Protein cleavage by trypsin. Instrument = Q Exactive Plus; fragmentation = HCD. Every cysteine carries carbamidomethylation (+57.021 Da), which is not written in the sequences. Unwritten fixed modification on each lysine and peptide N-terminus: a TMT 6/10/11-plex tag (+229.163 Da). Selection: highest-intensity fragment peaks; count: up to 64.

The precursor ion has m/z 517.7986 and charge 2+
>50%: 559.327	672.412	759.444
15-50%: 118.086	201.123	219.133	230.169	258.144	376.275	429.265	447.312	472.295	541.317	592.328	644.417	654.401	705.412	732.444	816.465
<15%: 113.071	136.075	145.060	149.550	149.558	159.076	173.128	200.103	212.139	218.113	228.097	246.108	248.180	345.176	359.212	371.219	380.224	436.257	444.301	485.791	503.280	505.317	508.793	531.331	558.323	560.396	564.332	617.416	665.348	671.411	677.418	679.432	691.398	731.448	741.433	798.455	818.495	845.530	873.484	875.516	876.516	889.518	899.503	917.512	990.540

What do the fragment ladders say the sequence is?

At charge 2+, a precursor m/z of 517.7986 gives a neutral mass of 1033.583 Da.

b series read N-terminus first; origin at a proton (1.007):
b1 359.212: +358.205 = E with the terminal +229.16
b2 472.295: +113.083 = L/I
b3 559.327: +87.032 = S
b4 672.412: +113.085 = L/I
b5 759.444: +87.032 = S
b6 816.465: +57.021 = G
b7 917.512: +101.047 = T
From the end of the b ladder to the whole peptide (MH+, less water): 99.07 = V

Sequence matched: ELSISGTV (theoretical mass 1033.586 Da). Telling L from I takes more than these masses.

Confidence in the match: 99%
Ion assignments: 559.33 (b3), 672.41 (b4), 759.44 (b5), 816.47 (b6), 258.14 (y3-H2O), 541.32 (b3-H2O), 644.42 (a4), 472.30 (b2), 654.40 (b4-H2O), 230.17 (cleaved tag), 219.13 (y2), 201.12 (y2-H2O), 118.09 (y1), 798.46 (b6-H2O), 359.21 (b1), 159.08 (GT internal), 345.18 (y4-H2O), 899.50 (b7-H2O), 917.51 (b7), 741.43 (b5-H2O), 508.79 (precursor-H2O++), 246.11 (SGT internal), 889.52 (a7), 731.45 (a5), 228.10 (SGT-H2O internal), 145.06 (SG internal), 531.33 (a3), 444.30 (a2)